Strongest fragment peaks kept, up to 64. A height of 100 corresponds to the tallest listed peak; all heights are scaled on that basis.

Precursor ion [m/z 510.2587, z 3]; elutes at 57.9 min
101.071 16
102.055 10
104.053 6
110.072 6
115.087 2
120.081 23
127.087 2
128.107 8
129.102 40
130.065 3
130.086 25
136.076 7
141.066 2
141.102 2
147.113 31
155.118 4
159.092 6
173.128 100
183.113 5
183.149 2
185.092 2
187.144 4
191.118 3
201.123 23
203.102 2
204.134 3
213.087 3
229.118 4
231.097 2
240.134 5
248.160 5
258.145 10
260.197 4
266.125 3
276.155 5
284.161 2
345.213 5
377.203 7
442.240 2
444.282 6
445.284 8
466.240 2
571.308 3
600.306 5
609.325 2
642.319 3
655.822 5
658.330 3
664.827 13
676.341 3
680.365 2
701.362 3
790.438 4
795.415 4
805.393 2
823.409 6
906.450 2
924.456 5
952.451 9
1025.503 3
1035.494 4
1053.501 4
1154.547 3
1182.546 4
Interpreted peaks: 102.055: Imm-E; 120.081: Imm-F; 129.102: y1-H2O; 130.086: y1-NH3; 136.076: Imm-Y; 147.113: y1; 173.128: a2; 183.113: b2-H2O; 201.123: b2; 203.102: internal-ET-CO; 213.087: internal-ET-H2O; 229.118: internal-VE; 231.097: internal-ET; 258.145: y2-H2O; 276.155: y2; 377.203: y3; 442.240: internal-EVGR; 600.306: y10^2+; 655.822: y11-H2O^2+; 664.827: y11^2+; 1025.503: y8-H2O
Assignment: TVEVGRAYFETEK
Estimated confidence: probable, 90%
Runners-up: -
Mods: none; Molecular formula: C68H105N17O23; Precursor error: -1.7 ppm; Matched intensity: 64%; Bond coverage: 5 of 12; Residues whose order the peaks leave open: T1-V2, V4-E10

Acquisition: The sample derives from Mus musculus. Recorded for this sample: fraction: SAX fraction pH 11. Digestion protease: trypsin. Fragmented by HCD.